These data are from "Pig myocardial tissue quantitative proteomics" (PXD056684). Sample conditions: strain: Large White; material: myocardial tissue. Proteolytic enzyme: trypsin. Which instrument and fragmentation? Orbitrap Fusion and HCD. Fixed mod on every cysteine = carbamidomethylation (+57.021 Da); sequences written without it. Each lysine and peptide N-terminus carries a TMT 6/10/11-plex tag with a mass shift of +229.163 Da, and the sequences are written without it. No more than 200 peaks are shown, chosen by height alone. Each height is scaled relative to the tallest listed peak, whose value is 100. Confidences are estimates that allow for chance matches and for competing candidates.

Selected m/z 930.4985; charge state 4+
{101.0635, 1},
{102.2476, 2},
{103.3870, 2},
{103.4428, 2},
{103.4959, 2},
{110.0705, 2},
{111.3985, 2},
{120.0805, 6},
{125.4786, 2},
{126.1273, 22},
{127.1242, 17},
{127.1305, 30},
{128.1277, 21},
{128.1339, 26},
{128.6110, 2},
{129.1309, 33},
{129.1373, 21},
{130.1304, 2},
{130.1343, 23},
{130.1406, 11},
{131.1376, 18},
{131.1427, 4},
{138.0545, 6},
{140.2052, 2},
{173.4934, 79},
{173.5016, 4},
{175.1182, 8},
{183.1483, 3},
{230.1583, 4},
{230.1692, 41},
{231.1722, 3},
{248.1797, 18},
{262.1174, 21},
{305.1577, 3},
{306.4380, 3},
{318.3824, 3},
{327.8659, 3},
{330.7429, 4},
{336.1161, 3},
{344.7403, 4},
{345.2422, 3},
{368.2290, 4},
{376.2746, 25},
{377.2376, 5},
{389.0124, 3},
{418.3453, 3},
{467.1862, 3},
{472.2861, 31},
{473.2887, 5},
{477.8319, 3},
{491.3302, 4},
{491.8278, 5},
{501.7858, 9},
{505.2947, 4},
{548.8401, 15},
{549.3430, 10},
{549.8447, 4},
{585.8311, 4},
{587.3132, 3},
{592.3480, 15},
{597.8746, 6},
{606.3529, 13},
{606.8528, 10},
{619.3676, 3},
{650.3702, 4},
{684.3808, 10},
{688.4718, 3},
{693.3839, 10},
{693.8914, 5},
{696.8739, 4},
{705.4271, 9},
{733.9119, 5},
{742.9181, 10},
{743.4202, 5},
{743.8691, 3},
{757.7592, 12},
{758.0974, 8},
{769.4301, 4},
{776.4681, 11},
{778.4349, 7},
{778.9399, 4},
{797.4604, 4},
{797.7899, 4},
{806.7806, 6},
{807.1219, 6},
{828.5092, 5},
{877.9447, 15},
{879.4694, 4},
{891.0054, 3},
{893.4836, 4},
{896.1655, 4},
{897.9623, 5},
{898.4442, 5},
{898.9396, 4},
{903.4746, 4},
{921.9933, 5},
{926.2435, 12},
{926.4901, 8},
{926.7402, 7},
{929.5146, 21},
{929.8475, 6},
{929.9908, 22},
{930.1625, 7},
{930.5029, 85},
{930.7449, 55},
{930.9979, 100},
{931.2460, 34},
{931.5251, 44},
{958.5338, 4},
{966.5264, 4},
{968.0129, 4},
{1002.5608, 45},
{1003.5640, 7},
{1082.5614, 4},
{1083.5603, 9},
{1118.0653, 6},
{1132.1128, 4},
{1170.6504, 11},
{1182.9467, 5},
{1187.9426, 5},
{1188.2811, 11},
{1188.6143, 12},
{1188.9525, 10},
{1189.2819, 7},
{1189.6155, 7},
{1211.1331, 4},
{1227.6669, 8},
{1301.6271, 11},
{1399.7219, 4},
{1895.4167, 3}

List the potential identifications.
* TKPPVDDSSVATEQKFPSSLENSDSPIR (0.99)

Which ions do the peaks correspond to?
cleaved tag at 230.1692; reporter at 129.1309; y4 at 472.2861; reporter at 127.1305; reporter at 128.1339; reporter at 130.1343; reporter at 126.1273; reporter at 128.1277; reporter at 129.1373; reporter at 131.1376; reporter at 127.1242; b6^2 at 548.8401; b7^2 at 606.3529; precursor-17^4 at 926.2435; b15^3 at 757.7592; reporter at 130.1406; y12 at 1301.6271; b10^2 at 742.9181; b6^2 iso1 at 549.3430; b9-18^2 at 684.3808; b9^2 at 693.3839; b7^2 iso1 at 606.8528; y1 at 175.1182; b15^3 iso1 at 758.0974; precursor-17^4 iso1 at 926.4901; precursor-17^4 iso2 at 926.7402; b11^2 at 778.4349; imm F at 120.0805; b16^3 at 806.7806; y18^2 at 1118.0653; b16^3 iso1 at 807.1219; b10-18^2 at 733.9119; b9^2 iso1 at 693.8914; y4 iso1 at 473.2887; b10^2 iso1 at 743.4202; b5^2 iso1 at 491.8278; b5^2 at 491.3302; b11-18^2 at 769.4301; b6^2 iso2 at 549.8447; y14^2 at 903.4746; b11^2 iso1 at 778.9399; y20^2 at 1211.1331; b13^2 at 893.4836; reporter at 131.1427; b2^2 at 344.7403; y17^2 at 1082.5614; y3-17 at 368.2290; y5 at 587.3132; b2^2 iso1 at 345.2422; b2 at 688.4718; cleaved tag iso1 at 231.1722; reporter at 130.1304

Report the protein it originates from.
Supervillin (SVIL, A0A8D1RTJ4), residues 905 to 932 (shared; other genes: 9).

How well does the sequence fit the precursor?
The deviation from the calculated m/z of 930.4990 is -0.6 ppm.

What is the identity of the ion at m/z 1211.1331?
Ion y20^2 is the peak at m/z 1211.1331: the last 20 residues (SVATEQKFPSSLENSDSPIR), charge 2+.